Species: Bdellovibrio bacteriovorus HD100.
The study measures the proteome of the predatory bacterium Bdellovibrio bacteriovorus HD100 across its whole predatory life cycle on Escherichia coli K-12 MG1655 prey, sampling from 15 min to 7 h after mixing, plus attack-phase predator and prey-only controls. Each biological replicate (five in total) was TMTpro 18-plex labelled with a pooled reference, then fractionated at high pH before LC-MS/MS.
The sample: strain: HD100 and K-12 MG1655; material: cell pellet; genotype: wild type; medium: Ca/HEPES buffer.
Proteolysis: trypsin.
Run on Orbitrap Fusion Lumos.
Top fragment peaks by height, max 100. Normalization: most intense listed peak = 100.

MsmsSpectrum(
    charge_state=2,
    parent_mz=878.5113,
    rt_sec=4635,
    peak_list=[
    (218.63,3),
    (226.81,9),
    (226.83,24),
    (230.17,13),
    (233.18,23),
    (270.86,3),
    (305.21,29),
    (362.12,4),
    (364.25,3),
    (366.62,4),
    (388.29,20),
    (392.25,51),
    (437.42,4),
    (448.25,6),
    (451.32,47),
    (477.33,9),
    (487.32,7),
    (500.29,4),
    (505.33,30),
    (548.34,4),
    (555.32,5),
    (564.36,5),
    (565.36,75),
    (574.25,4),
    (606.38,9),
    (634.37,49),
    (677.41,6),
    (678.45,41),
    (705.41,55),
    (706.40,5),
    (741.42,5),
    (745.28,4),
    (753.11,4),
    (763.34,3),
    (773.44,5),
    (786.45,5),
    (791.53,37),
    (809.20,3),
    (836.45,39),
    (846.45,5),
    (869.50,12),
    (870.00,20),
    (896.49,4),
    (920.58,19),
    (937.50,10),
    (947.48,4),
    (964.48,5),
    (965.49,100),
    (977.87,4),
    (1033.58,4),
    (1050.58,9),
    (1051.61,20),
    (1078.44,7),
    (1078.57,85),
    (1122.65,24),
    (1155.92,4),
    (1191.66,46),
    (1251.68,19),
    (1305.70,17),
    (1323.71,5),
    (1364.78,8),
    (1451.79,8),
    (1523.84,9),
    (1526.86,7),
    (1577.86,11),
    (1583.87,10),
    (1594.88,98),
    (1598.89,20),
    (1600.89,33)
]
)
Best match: (+304.21)-SIEAMELINK(+304.21)
Certainty: confident
Alternative assignments: none close
Modified residues: a TMTpro tag on the N-terminus and a TMTpro tag on K10; Monoisotopic mass: 1755.0098 Da; Error: -1.0 ppm; Share of listed intensity explained: 68%; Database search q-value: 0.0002; From protein: Methyl-accepting chemotaxis protein (mcpA, Q6MJE7); Species: Bdellovibrio bacteriovorus
Peak annotations: y1 +K(+304.21) (451.32) | y2 +N (565.36) | y3 +I (678.45) | y4 +L (791.53) | y6 +ME (1051.61) | y7 +A (1122.65) | y8 +E (1251.68) | y9 +I (1364.78) | b1 +(+304.21)-S (392.25) | b2 +I (505.33) | b3 +E (634.37) | b4 +A (705.41) | b5 +M (836.45) | b6 +E (965.49) | b7 +L (1078.57) | b8 +I (1191.66) | b9 +N (1305.70) | y2-NH3 (548.34) | b2-H2O (487.32) | b6-H2O (947.48) | a1 (364.25) | a2 (477.33) | a3 (606.38) | a4 (677.41) | a6 (937.50) | a7 (1050.58) | p-H2O(2+) (869.50) | p-NH3(2+) (870.00) | cleaved tag (305.21)